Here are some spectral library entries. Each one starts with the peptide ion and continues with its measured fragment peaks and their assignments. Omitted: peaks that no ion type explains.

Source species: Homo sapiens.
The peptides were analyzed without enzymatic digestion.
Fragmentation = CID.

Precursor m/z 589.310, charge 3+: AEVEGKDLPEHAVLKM
201.08  9 (b2)
242.19  8 (int. LK)
278.15  7 (y2)
300.16  9 (b3)
349.71  20 (y6 2+)
462.75  20 (y8 2+)
490.31  7 (y4)
519.29  100 (y9 2+)
522.62  61 (y14 3+)
561.34  13 (y5)
638.81  9 (b12 2+)
639.31  13 (b12 2+ M+1)
669.37  40 (y12 2+)
688.34  24 (b13 2+)
698.40  13 (y6)
724.88  21 (y13-H2O 2+)
729.34  73 (b7)
733.89  31 (y13 2+)
744.89  59 (b14 2+)
783.42  67 (y14 2+)
808.93  39 (b15 2+)
810.43  6 (y7-NH3)
842.42  11 (b8)
1068.51  7 (b10)
Reliability: high

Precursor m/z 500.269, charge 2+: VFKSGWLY
219.14  26 (a2)
247.14  21 (b2)
295.16  18 (y2)
375.24  8 (b3)
409.73  15 (b7 2+)
705.37  16 (b6)
753.39  100 (y6)
818.46  63 (b7)
Reliability: fairly high